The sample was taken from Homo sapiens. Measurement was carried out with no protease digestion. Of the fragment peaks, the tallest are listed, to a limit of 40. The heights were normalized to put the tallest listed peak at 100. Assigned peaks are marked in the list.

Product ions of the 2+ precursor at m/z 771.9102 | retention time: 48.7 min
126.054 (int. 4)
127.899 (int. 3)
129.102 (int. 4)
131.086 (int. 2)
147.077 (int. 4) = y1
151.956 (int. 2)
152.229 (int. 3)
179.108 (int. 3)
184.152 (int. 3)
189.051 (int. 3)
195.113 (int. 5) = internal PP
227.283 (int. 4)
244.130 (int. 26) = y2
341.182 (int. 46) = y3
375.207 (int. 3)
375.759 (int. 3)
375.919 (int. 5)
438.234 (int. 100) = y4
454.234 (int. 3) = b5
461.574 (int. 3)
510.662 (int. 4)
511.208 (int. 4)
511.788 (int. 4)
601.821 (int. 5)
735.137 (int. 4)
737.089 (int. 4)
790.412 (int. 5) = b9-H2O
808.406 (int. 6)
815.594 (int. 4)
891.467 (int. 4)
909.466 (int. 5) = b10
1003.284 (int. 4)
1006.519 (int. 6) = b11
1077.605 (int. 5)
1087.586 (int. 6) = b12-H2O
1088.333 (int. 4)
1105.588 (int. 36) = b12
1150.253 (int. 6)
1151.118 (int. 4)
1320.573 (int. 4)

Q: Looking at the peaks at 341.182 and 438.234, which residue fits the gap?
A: The match is proline (P): gap 97.052, residue mass 97.053.

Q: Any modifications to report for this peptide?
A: No modifications to list.

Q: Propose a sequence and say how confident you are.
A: PTAPSPGTVTPVPPPQ (prob. 99%)